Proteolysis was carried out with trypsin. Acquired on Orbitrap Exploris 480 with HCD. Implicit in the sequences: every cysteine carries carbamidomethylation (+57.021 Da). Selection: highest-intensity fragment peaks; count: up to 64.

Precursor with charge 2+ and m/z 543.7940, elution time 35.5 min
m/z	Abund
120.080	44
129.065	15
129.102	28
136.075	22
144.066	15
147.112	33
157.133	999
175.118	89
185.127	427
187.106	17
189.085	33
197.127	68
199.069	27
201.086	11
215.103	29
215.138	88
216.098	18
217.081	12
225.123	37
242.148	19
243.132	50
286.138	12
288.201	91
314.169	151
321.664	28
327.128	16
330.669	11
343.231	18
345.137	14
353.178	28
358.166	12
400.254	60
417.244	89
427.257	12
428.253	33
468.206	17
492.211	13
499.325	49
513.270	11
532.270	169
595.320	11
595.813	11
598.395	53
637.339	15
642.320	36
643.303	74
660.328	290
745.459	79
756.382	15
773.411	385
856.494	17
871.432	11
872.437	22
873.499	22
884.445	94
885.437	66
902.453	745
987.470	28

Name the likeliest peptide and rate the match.
AIELQDELR - 99%

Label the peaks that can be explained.
157.133 (a2); 175.118 (y1); 185.127 (b2); 215.138 (internal IE-CO); 225.123 (internal IE-H2O); 242.148 (internal LQ); 243.132 (internal IE); 288.201 (y2); 314.169 (b3); 321.664 (y5-H2O 2+); 330.669 (y5 2+); 417.244 (y3); 427.257 (b4); 532.270 (y4); 642.320 (y5-H2O); 643.303 (y5-NH3); 660.328 (y5); 756.382 (y6-NH3); 773.411 (y6); 884.445 (y7-H2O); 902.453 (y7)

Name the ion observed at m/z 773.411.
Assignment for m/z 773.411: y6, i.e. the last 6 residues (LQDELR), charge 1+.

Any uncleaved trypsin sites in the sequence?
The peptide contains none.